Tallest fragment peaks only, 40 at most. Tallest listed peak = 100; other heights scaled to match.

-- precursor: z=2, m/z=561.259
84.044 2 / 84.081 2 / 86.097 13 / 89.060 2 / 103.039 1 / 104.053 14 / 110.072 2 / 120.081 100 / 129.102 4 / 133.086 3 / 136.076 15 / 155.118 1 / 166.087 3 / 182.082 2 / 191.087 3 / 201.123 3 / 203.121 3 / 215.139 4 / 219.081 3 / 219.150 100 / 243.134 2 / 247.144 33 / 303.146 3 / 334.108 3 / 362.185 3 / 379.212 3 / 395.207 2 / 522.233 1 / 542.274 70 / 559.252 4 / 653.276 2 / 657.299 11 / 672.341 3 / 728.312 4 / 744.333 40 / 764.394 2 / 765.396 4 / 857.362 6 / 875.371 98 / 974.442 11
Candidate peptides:
1. FVMSDYRGF (99%)
Modified residues: none
Monoisotopic mass: 1120.5012 Da
Intensity explained: 88%
Backbone bonds with an ion: 7 of 8
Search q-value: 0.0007
Organism: Homo sapiens
Neutral mass: 1120.503 Da
Order not fixed by the main ion series: R7-G8
Peak identities: 120.08 (imm F) | 219.15 (a2) | 875.37 (y7) | 542.27 (y4) | 744.33 (y6) | 247.14 (b2) | 136.08 (imm Y) | 104.05 (imm M) | 657.30 (y5) | 974.44 (y8) | 857.36 (y7-H2O) | 379.21 (y3) | 166.09 (y1) | 191.09 (int MS-CO) | 219.08 (int MS) | 362.19 (y3-NH3) | 334.11 (int MSD) | 522.23 (int SDYR)

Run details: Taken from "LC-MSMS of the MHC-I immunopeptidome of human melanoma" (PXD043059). Organism: Homo sapiens. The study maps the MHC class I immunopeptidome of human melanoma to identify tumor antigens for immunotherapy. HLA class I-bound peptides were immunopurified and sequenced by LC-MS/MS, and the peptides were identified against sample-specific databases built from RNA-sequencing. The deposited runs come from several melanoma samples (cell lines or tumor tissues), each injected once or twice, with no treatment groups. Conditions of this sample: extract: MHC class I immunoprecipitated peptides. Protease: none. The spectra were recorded on orbitrap.